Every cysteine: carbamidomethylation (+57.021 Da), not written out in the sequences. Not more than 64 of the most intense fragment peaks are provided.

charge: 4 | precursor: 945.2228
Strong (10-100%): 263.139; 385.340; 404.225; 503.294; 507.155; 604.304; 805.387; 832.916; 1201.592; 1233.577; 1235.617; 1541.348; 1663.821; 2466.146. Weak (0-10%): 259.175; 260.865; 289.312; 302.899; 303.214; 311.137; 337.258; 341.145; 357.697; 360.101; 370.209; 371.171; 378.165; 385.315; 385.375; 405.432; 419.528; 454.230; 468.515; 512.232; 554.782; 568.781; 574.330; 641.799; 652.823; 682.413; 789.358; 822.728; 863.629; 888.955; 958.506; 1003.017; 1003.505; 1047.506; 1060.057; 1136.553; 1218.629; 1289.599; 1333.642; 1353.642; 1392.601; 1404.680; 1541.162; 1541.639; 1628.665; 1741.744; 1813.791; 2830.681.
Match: GFHTSLHENLVSVQNLIDLAGEAMNEQQQAVTQR (90%)
Modified residues: none; Chemical formula: C160H257N49O55S; Theoretical neutral mass: 3776.8540 Da; Error: +2.1 ppm; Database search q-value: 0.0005
Interpreted peaks:
y3	404.225
y4	503.294
b9++	512.232
b10++	568.781
y5	574.330
b12-H2O++	652.823
b16++	888.955
y8	958.506
b18++	1003.017
b10	1136.553
y10	1201.592
b11	1235.617
b13-NH3	1404.680
b15	1663.821

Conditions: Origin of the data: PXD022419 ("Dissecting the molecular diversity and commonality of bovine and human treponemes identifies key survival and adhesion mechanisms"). Sample details: organism: Treponema phagedenis; material: cell pellet. The digestion used trypsin. Run on Q Exactive.